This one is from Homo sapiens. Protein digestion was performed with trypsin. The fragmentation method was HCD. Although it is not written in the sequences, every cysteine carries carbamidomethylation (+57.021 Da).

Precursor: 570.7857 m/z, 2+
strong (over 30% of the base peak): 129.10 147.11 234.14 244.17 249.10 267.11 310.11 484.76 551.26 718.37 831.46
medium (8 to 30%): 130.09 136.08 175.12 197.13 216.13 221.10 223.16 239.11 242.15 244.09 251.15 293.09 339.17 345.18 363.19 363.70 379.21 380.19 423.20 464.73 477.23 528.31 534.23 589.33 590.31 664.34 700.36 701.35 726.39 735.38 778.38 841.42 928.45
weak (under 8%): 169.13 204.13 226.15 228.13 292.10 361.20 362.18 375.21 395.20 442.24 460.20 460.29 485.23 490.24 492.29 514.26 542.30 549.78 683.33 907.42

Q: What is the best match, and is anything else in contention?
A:
  [+43.0058]-EHIQLNESK (99%)

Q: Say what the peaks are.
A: 147.11: y1, 234.14: y2, 363.19: y3, 477.23: y4, 590.31: y5, 718.37: y6, 831.46: y7, 484.76: y8(2+), 310.11: b2, 423.20: b3, 551.26: b4, 664.34: b5, 778.38: b6, 907.42: b7, 129.10: y1-H2O, 130.09: y1-NH3, 216.13: y2-H2O, 345.18: y3-H2O, 460.20: y4-NH3, 700.36: y6-H2O, 701.35: y6-NH3, 292.10: b2-H2O, 534.23: b4-NH3, 395.20: a3, 223.16: internal HI-CO, 228.13: internal LN, 242.15: internal IQ, 244.09: internal NE, 251.15: internal HI, 379.21: internal HIQ, 485.23: internal QLNE, 492.29: internal HIQL

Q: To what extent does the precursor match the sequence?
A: The error is -0.2 ppm, given a calculated m/z of 570.7858.

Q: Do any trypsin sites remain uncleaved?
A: Missed sites: 0.

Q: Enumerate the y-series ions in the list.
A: y1, y2, y3, y4, y5, y6, y7 and y8.

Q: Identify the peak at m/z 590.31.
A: Ion: y5. m/z: 590.31. Corresponds to the last 5 residues (LNESK), charge 1+.